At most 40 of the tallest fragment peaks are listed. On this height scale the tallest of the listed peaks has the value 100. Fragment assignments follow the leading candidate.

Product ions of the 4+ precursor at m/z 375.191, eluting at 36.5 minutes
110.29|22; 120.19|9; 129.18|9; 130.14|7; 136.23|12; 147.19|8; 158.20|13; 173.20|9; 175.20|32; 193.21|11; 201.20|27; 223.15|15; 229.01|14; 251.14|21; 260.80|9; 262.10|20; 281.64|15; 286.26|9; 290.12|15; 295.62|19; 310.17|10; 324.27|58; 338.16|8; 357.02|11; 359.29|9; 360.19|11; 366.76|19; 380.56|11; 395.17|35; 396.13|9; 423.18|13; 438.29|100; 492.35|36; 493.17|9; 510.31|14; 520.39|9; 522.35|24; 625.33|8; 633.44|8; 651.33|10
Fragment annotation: 175.20: y(1), 338.16: y(2), 395.17: y(3), 510.31: y(4), 251.14: b(2), 438.29: b(8)²⁺, 223.15: a(2), 324.27: a(3) or b(6)²⁺, 136.23: immonium Y, 396.13: y(3)+i
Sequences that fit: {"HLTTHGLDIDGYR": "high, 99%"}
PTMs: none | Theoretical neutral mass: 1496.7372 Da | Bonds covered: 6 of 12 | Neutral mass: 1496.735 Da | Order not shown by the fragments: H1-L2, T3-D8

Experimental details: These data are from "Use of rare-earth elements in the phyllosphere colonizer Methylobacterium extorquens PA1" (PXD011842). The origin of the sample is Methylorubrum extorquens PA1. Sample details: strain: PA1; material: bacterial cells. Proteolysis was carried out with trypsin. These are HCD spectra acquired on Orbitrap Fusion. Fragment tolerance: 0.5 m/z.